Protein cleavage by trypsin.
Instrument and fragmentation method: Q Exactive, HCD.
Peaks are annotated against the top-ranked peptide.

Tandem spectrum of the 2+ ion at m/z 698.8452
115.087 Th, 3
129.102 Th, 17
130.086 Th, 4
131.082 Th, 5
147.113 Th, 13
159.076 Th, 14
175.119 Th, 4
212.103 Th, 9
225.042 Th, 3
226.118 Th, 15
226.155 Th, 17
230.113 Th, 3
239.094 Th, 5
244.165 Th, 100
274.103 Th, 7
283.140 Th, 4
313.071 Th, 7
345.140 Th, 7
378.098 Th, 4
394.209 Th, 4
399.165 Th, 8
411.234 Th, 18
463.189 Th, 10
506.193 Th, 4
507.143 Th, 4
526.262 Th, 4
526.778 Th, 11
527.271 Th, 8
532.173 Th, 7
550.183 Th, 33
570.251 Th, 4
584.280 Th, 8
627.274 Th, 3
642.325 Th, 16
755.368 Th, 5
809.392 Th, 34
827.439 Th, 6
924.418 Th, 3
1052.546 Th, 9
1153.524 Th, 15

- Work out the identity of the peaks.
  {"244.165": "y2", "411.234": "internal-PQGK", "129.102": "y1-H2O", "226.155": "y2-H2O", "642.325": "y5", "226.118": "internal-PQ", "1153.524": "b11", "159.076": "b2", "147.113": "y1", "526.778": "y9(2+)", "212.103": "b3-H2O", "1052.546": "y9", "399.165": "internal-PWD", "345.140": "b4", "274.103": "internal-SAD", "827.439": "y7", "131.082": "a2", "755.368": "b8", "570.251": "b6", "130.086": "y1-NH3", "283.140": "internal-PQG", "230.113": "b3", "627.274": "b7"}

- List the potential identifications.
  1. ASADPQGKPWDPK (confidence 99%)

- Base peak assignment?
  m/z 244.165 represents y2, namely the last 2 residues (PK), charge 1+.

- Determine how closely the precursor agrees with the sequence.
  Taking 698.8464 as the calculated m/z, the error equals -1.7 ppm.

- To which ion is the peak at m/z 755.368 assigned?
  For m/z 755.368, the assignment is b8: the first 8 residues (ASADPQGK), charge 1+.

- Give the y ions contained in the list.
  y1, y2, y5, y7 and y9.